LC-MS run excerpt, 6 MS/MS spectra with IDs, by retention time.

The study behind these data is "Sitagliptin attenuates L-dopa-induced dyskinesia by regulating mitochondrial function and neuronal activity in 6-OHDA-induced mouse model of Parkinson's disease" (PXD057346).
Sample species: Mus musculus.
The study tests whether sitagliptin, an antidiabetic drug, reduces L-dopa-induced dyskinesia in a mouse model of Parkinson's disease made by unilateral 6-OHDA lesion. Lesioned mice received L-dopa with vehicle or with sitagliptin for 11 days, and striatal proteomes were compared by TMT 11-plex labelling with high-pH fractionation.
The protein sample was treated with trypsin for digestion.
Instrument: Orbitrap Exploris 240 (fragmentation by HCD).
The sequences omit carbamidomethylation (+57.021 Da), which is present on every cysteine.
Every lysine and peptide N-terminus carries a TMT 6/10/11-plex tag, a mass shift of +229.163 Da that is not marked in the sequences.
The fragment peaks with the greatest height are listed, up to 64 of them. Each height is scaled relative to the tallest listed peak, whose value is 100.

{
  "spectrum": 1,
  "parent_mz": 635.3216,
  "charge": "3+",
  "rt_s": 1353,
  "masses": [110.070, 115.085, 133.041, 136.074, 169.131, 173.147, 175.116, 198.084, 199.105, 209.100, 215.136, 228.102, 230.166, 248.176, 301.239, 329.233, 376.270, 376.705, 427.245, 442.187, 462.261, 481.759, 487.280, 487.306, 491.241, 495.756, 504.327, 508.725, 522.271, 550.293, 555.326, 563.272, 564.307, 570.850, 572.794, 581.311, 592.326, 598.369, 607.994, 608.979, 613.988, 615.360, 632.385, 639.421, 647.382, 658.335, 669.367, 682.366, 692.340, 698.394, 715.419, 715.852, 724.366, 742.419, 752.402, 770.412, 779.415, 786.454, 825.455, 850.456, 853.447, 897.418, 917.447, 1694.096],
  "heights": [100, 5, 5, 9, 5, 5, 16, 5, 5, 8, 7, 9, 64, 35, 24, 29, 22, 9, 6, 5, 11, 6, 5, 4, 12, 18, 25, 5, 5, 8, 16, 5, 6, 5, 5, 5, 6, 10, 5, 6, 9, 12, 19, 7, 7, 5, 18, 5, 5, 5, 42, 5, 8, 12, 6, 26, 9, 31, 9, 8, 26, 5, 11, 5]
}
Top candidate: VPENTM[Oxidation]HAM[Oxidation]QQK
P(correct): 0.99
Intensity explained: 64%; Backbone bonds with an ion: 10 of 11; Organism: Mus musculus; Measured neutral mass: 1902.943 Da
Annotation:
| m/z | ion |
|---|---|
| 110.07 | imm(H) |
| 209.10 | internal HA |
| 230.17 | cleaved tag |
| 301.24 | a1+ |
| 329.23 | b1+ |
| 376.27 | y1+ |
| 442.19 | internal PENT |
| 487.31 | y2-NH3+ |
| 504.33 | y2+ |
| 555.33 | b3+ |
| 563.27 | b8++ |
| 613.99 | prec-CH4SO+++ |
| 615.36 | y3-NH3+ |
| 632.39 | y3+ |
| 669.37 | b4+ |
| 715.42 | y4-CH4SO+ |
| 742.42 | a5+ |
| 752.40 | b5-H2O+ |
| 770.41 | b5+ |
| 779.42 | y4+ |
| 786.45 | y5-CH4SO+ |
| 850.46 | y5+ |
| 853.45 | b6-CH4SO+ |
| 917.45 | b6+ |

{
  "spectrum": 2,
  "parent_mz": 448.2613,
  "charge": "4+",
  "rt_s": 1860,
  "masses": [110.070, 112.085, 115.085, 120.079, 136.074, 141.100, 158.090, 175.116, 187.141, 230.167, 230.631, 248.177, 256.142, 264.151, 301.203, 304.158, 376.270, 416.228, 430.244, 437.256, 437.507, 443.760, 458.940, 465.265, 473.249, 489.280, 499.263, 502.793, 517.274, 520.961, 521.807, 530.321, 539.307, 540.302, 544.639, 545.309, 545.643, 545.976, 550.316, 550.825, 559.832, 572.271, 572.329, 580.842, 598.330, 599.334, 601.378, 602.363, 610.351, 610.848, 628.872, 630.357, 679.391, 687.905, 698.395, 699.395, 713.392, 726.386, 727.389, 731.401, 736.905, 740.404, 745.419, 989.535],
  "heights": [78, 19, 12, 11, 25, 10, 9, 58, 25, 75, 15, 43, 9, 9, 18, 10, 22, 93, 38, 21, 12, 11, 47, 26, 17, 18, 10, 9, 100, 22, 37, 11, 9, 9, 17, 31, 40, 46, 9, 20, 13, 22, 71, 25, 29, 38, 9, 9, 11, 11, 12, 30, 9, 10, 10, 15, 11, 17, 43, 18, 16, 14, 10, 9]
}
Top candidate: ADTLTLKERER
P(correct): 0.99
Intensity explained: 52%; Backbone bonds with an ion: 9 of 10; Organism: Mus musculus; Measured neutral mass: 1789.016 Da
Annotation:
| m/z | ion |
|---|---|
| 112.09 | imm(R-NH3) |
| 158.09 | y1-NH3+ |
| 175.12 | y1+ |
| 230.17 | cleaved tag |
| 230.63 | y3++ |
| 301.20 | b1+ |
| 304.16 | y2+ |
| 416.23 | b2+ |
| 443.76 | prec-H2O++++ |
| 458.94 | y9+++ |
| 465.27 | y5-NH3++ |
| 489.28 | a3+ |
| 499.26 | b3-H2O+ |
| 517.27 | b3+ |
| 521.81 | y6-NH3++ |
| 530.32 | y6++ |
| 539.31 | b10+++ |
| 572.27 | y4-NH3+ |
| 572.33 | y7-NH3++ |
| 580.84 | y7++ |
| 601.38 | b7++ |
| 602.36 | a4+ |
| 628.87 | y8-NH3++ |
| 630.36 | b4+ |
| 679.39 | y9-NH3++ |
| 687.91 | y9++ |
| 713.39 | b5-H2O+ |
| 731.40 | b5+ |
| 736.91 | y10-NH3++ |
| 745.42 | y10++ |

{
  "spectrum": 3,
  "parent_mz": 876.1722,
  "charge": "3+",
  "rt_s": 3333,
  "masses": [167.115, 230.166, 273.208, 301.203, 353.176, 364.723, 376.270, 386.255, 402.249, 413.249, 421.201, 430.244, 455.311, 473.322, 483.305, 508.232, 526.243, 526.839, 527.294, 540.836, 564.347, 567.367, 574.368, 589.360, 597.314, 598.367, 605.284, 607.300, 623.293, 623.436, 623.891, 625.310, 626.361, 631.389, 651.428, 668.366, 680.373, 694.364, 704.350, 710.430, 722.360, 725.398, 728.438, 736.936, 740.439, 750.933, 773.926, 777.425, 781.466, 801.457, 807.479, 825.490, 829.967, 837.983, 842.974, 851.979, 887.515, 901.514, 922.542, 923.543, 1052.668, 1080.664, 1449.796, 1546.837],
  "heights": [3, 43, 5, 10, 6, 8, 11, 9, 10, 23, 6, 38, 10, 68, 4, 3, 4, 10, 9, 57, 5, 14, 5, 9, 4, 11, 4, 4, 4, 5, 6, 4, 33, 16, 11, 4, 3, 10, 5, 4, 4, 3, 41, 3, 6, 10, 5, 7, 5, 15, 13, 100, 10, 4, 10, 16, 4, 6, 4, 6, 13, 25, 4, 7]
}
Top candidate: AEPVPKPPPETTVPPGTPK
P(correct): 0.99
Intensity explained: 82%; Backbone bonds with an ion: 15 of 18; Organism: Mus musculus; Measured neutral mass: 2625.495 Da
Annotation:
| m/z | ion |
|---|---|
| 230.17 | cleaved tag |
| 273.21 | a1+ |
| 301.20 | b1+ |
| 353.18 | internal PPGT |
| 364.72 | y5++ |
| 376.27 | y1+ |
| 402.25 | a2+ |
| 413.25 | y6++ |
| 421.20 | internal PPPE |
| 430.24 | b2+ |
| 455.31 | y2-H2O+ |
| 473.32 | y2+ |
| 526.24 | internal PPETT |
| 527.29 | b3+ |
| 540.84 | b6++ |
| 574.37 | y3+ |
| 589.36 | b7++ |
| 598.37 | a4+ |
| 623.29 | internal PPPETT |
| 625.31 | internal PPETTV |
| 626.36 | b4+ |
| 631.39 | y4+ |
| 651.43 | internal PVPK |
| 668.37 | y11-NH3++ |
| 710.43 | y5-H2O+ |
| 725.40 | y12++ |
| 728.44 | y5+ |
| 750.93 | b10++ |
| 773.93 | y13++ |
| 801.46 | b11++ |
| 807.48 | y6-H2O+ |
| 825.49 | y6+ |
| 842.97 | b12-H2O++ |
| 851.98 | b12++ |
| 901.51 | b13++ |
| 1052.67 | a6+ |
| 1080.66 | b6+ |
| 1449.80 | y12+ |
| 1546.84 | y13+ |

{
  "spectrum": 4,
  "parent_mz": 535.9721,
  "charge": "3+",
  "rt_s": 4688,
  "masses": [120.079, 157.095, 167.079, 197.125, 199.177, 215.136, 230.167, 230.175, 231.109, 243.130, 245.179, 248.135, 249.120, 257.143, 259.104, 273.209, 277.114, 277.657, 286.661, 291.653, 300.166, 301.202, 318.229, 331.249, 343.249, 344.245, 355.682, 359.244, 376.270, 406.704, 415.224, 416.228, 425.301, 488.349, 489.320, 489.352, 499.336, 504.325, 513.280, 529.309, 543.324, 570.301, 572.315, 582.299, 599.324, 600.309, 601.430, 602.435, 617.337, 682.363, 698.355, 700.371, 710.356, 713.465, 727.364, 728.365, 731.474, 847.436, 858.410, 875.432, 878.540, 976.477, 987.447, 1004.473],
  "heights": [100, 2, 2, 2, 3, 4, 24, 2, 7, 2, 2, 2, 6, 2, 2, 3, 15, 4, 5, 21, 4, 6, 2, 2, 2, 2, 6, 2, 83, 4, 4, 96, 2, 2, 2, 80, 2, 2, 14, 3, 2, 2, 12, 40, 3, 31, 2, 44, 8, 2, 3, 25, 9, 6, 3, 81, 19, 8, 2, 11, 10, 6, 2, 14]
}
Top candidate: ADPSQFELLK
P(correct): 0.99
Intensity explained: 87%; Backbone bonds with an ion: 9 of 9; Measured neutral mass: 1604.894 Da
Annotation:
| m/z | ion |
|---|---|
| 120.08 | imm(F) |
| 215.14 | internal EL-CO |
| 230.17 | cleaved tag |
| 243.13 | internal EL |
| 245.18 | y2++ |
| 249.12 | internal FE-CO |
| 259.10 | internal FE-H2O |
| 273.21 | a1+ |
| 277.11 | internal FE |
| 301.20 | b1+ |
| 359.24 | y1-NH3+ |
| 376.27 | y1+ |
| 416.23 | b2+ |
| 489.35 | y2+ |
| 513.28 | b3+ |
| 572.32 | a4+ |
| 582.30 | b4-H2O+ |
| 600.31 | b4+ |
| 602.44 | y3+ |
| 700.37 | a5+ |
| 710.36 | b5-H2O+ |
| 713.47 | y4-H2O+ |
| 728.37 | b5+ |
| 731.47 | y4+ |
| 847.44 | a6+ |
| 858.41 | b6-NH3+ |
| 875.43 | b6+ |
| 878.54 | y5+ |
| 976.48 | a7+ |
| 987.45 | b7-NH3+ |
| 1004.47 | b7+ |

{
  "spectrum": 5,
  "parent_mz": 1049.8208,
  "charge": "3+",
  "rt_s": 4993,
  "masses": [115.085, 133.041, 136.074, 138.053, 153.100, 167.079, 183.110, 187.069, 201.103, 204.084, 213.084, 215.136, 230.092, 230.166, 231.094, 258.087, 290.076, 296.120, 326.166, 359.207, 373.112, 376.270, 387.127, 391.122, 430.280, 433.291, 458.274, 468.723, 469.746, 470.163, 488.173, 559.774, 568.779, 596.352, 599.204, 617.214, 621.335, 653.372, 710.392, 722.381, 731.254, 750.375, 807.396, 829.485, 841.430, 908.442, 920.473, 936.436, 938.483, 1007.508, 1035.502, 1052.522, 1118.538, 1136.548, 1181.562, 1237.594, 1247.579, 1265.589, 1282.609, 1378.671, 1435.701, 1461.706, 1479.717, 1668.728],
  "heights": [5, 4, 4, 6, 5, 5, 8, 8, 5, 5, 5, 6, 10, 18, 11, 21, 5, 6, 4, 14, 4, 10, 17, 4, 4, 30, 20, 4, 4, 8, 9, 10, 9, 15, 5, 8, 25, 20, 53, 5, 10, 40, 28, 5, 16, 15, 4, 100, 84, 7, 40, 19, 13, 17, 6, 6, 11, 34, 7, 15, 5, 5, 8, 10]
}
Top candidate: EVYEGEVTELTPCETENPMGGYGK
P(correct): 0.99
Intensity explained: 89%; Backbone bonds with an ion: 21 of 23; Organism: Mus musculus; Measured neutral mass: 3146.441 Da
Annotation:
| m/z | ion |
|---|---|
| 133.04 | imm(C(cam)) |
| 136.07 | imm(Y) |
| 187.07 | internal EG |
| 213.08 | internal TE-H2O |
| 215.14 | internal LT |
| 230.09 | internal PC-CO |
| 230.17 | cleaved tag |
| 231.09 | internal TE |
| 258.09 | internal PC |
| 290.08 | internal CE |
| 359.21 | b1+ |
| 373.11 | internal CET-H2O |
| 376.27 | y1+ |
| 387.13 | internal PCE |
| 391.12 | internal CET |
| 430.28 | a2+ |
| 433.29 | y2+ |
| 458.27 | b2+ |
| 469.75 | y7++ |
| 488.17 | internal TPCE |
| 596.35 | y3+ |
| 617.21 | internal PCETE |
| 621.34 | b3+ |
| 653.37 | y4+ |
| 710.39 | y5+ |
| 722.38 | a4+ |
| 731.25 | internal PCETEN |
| 750.38 | b4+ |
| 807.40 | b5+ |
| 841.43 | y6+ |
| 908.44 | a6+ |
| 936.44 | b6+ |
| 938.48 | y7+ |
| 1007.51 | a7+ |
| 1035.50 | b7+ |
| 1052.52 | y8+ |
| 1118.54 | b8-H2O+ |
| 1136.55 | b8+ |
| 1181.56 | y9+ |
| 1237.59 | a9+ |
| 1247.58 | b9-H2O+ |
| 1265.59 | b9+ |
| 1282.61 | y10+ |
| 1378.67 | b10+ |
| 1461.71 | b11-H2O+ |
| 1479.72 | b11+ |
| 1668.73 | y13+ |

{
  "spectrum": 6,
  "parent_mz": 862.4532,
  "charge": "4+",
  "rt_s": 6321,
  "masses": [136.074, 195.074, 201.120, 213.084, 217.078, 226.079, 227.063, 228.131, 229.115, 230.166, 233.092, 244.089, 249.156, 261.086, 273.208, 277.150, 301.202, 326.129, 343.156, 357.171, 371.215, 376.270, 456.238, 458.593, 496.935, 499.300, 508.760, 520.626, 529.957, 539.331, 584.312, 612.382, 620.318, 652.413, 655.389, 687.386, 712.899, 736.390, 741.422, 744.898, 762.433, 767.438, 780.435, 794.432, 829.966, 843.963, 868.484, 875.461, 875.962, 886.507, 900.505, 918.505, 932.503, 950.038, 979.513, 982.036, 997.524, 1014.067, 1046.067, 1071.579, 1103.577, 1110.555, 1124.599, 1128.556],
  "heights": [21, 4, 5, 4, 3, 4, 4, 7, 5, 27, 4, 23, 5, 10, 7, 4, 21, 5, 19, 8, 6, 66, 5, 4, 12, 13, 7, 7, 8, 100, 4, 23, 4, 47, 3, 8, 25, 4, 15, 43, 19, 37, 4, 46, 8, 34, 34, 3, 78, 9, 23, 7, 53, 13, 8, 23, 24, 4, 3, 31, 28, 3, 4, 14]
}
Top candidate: APTIEQM[Oxidation]KDVYIVQDLMETDLYK
P(correct): 0.99
Intensity explained: 77%; Backbone bonds with an ion: 19 of 22; Measured neutral mass: 3445.784 Da
Annotation:
| m/z | ion |
|---|---|
| 136.07 | imm(Y) |
| 201.12 | internal DL-CO |
| 217.08 | internal TD |
| 228.13 | internal VQ |
| 229.12 | internal DL |
| 230.17 | cleaved tag |
| 233.09 | internal ME-CO |
| 244.09 | internal QD |
| 249.16 | internal YI-CO |
| 261.09 | internal ME |
| 273.21 | a1+ |
| 277.15 | internal YI |
| 301.20 | b1+ |
| 343.16 | internal VQD |
| 357.17 | internal QDL |
| 376.27 | y1+ |
| 456.24 | internal IVQD |
| 499.30 | b3+ |
| 539.33 | y2+ |
| 612.38 | b4+ |
| 620.32 | internal M[Oxidation]KD |
| 652.41 | y3+ |
| 687.39 | b8++ |
| 736.39 | b9-NH3++ |
| 741.42 | b5+ |
| 744.90 | b9++ |
| 767.44 | y4+ |
| 794.43 | b10++ |
| 868.48 | y5+ |
| 875.96 | b11++ |
| 932.50 | b12++ |
| 979.51 | y6-H2O+ |
| 982.04 | b13++ |
| 997.52 | y6+ |
| 1046.07 | b14++ |
| 1103.58 | b15++ |
| 1110.56 | y7-H2O+ |
| 1128.56 | y7+ |